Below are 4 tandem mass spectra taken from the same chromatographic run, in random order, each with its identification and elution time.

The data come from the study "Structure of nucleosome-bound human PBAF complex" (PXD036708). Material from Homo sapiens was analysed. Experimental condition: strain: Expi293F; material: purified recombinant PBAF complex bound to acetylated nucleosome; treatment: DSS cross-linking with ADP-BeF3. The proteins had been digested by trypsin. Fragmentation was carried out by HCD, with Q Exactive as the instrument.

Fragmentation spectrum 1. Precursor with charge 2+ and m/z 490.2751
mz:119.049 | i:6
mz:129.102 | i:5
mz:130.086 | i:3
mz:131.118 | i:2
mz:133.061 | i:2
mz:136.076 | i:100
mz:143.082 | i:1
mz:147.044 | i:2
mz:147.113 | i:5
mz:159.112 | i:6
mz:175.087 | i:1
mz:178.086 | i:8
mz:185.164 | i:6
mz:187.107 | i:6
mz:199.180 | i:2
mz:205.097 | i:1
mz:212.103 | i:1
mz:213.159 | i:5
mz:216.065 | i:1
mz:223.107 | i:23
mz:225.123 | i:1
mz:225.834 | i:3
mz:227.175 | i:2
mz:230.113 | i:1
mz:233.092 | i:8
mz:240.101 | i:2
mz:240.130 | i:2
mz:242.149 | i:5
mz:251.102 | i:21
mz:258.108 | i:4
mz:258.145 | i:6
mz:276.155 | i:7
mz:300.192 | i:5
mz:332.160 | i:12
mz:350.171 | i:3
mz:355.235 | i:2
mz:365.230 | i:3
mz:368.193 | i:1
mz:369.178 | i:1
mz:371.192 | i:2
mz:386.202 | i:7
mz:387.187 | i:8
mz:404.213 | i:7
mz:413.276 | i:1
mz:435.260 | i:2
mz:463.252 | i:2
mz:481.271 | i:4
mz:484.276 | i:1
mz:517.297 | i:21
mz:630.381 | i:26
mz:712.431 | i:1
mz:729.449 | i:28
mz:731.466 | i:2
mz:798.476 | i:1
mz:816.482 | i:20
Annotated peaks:
y1 +K	147.113
y2 +E	276.155
y3 +Q	404.213
y4 +L	517.297
y5 +I	630.381
y6 +V	729.449
y6++	365.230
y7 +S	816.482
b2 +YS	251.102
b3 +V	350.171
b4 +I	463.252
y1-H2O	129.102
y1-NH3	130.086
y2-H2O	258.145
y3-H2O	386.202
y3-NH3	387.187
y7-H2O	798.476
b2-H2O	233.092
b3-H2O	332.160
a2	223.107
a4	435.260
precursor-H2O++	481.271
internal SV-CO	159.112
internal VI-CO	185.164
internal SV	187.107
internal IL-CO	199.180
internal VI	213.159
internal IL	227.175
internal QE-CO	230.113
internal LQ	242.149
internal QE	258.108
internal SVI	300.192
internal ILQ	355.235
internal LQE	371.192
internal SVIL	413.276
internal ILQE	484.276
imm(Y)	136.076
Top hit: YSVILQEK
Posterior probability: 99%
RT: 38.0 min

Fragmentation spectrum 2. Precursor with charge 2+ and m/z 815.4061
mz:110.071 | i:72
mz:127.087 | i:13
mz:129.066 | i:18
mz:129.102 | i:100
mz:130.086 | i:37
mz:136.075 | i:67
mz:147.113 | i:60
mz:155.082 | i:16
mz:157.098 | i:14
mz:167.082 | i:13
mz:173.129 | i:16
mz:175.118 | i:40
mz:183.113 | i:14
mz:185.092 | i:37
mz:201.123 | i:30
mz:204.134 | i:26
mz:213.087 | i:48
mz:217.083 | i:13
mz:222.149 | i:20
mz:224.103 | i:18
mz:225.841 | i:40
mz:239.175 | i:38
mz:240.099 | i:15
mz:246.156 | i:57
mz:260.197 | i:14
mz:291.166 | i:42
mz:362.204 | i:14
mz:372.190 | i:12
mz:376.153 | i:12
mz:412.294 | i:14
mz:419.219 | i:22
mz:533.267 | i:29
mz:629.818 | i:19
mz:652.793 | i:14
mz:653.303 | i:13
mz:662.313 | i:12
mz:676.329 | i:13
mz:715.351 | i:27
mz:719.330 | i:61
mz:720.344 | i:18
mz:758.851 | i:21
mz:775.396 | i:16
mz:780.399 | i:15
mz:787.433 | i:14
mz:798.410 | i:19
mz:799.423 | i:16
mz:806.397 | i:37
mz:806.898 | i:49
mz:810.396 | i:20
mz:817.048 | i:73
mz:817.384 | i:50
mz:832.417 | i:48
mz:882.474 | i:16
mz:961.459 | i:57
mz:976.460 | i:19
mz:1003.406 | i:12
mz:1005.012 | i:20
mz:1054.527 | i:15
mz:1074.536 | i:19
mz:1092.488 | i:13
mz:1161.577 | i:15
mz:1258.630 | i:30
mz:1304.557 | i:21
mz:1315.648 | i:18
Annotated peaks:
y1 +K	147.113
y2 +G	204.134
y3 +S	291.166
y4 +A	362.204
y6 +NG	533.267
y7 +E	662.313
y8 +G	719.330
y9 +L	832.417
y10 +E	961.459
y11 +L	1074.536
y12 +S	1161.577
y13 +P	1258.630
y13++	629.818
y14 +G	1315.648
y15++ +N	715.351
b2 +IS	201.123
b4 +NG	372.190
y1-H2O	129.102
y1-NH3	130.086
b2-H2O	183.113
b8-H2O	780.399
a2	173.129
precursor-H2O++	806.397
precursor-NH3++	806.898
internal GP-CO	127.087
internal GA	129.066
internal GP	155.082
internal PS-CO	157.098
internal PS-H2O	167.082
internal PS	185.092
Top hit: ISNGPSLELGENGASGK
Posterior probability: 99%
RT: 43.8 min

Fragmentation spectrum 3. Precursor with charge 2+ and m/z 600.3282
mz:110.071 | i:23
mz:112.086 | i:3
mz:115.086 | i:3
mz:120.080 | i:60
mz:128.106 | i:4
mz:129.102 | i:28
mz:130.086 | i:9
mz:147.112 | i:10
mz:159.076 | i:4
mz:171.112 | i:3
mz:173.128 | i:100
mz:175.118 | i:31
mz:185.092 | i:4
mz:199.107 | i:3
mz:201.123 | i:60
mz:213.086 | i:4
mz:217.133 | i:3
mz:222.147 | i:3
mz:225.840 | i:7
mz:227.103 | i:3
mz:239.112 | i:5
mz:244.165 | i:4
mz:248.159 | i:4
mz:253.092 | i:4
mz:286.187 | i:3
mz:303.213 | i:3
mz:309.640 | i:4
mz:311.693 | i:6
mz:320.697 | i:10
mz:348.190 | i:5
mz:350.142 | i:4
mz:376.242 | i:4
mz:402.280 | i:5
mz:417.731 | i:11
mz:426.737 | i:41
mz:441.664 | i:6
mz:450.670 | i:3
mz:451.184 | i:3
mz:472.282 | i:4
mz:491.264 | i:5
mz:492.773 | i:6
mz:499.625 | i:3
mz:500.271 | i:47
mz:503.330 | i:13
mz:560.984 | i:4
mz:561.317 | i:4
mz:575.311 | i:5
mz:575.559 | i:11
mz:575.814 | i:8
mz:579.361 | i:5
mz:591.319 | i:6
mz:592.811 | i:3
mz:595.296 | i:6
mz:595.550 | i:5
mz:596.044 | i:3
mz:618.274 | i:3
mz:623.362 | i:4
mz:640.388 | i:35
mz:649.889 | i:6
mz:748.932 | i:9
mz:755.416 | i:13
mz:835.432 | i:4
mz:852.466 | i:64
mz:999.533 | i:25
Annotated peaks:
y1 +R	175.118
y2 +K	303.213
y3 +V	402.280
y4 +T	503.330
y5 +H	640.388
y5++	320.697
y6 +N(deam)	755.416
y7 +P	852.466
y7++	426.737
y8 +F	999.533
y8++	500.271
b2 +TV	201.123
b3 +F	348.190
y2-NH3	286.187
y5-NH3	623.362
y5-H2O++	311.693
y7-NH3	835.432
y7-H2O++	417.731
y8-H2O++	491.264
a2	173.128
precursor-H2O++	591.319
internal PN(deam)-CO	185.092
internal PN(deam)	213.086
internal HT	239.112
internal N(deam)H	253.092
internal PN(deam)H	350.142
imm(H)	110.071
imm(R-NH3)	112.086
imm(F)	120.080
Top hit: TVFPN(deam)HTVKR
Posterior probability: 99%
RT: 16.9 min

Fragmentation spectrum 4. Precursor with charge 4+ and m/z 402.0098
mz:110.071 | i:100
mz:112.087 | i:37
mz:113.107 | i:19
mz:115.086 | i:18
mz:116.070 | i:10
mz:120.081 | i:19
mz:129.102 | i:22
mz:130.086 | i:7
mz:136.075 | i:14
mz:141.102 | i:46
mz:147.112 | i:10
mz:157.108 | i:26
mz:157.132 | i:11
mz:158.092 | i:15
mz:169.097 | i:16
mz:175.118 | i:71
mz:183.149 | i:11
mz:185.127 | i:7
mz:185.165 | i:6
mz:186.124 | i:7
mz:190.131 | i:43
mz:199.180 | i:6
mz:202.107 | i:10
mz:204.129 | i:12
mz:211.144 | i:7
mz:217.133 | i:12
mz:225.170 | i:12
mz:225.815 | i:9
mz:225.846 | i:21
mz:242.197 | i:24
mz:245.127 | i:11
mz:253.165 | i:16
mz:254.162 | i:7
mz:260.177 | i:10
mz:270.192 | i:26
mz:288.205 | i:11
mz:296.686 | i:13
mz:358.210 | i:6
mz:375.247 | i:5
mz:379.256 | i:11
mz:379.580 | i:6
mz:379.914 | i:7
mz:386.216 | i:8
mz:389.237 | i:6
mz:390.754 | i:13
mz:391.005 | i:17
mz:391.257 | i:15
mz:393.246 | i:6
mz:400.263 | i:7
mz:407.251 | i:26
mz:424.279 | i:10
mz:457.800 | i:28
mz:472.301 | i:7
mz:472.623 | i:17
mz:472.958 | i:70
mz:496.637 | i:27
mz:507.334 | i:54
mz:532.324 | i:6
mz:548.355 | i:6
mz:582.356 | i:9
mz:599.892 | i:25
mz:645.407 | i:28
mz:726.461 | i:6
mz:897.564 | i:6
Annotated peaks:
y1 +R	175.118
y2 +L	288.205
y4 +FL	548.355
y5 +P	645.407
y7++ +LR	457.800
y8++ +V	507.334
y9++ +K(cam)	599.892
y9+++	400.263
b2 +RL	270.192
b3 +H	407.251
b3++	204.129
b4++ +K(cam)	296.686
y1-H2O	157.108
y1-NH3	158.092
y7-NH3	897.564
b2-NH3	253.165
b3-H2O	389.237
b7-NH3++	472.301
a2	242.197
a3	379.256
internal PF-CO	217.133
internal PF	245.127
internal RP	254.162
internal PFL	358.210
imm(H)	110.071
imm(R-NH3)	112.087
imm(F)	120.081
Top hit: RLHK(cam)VLRPFLLR
Posterior probability: 90%
RT: 30.1 min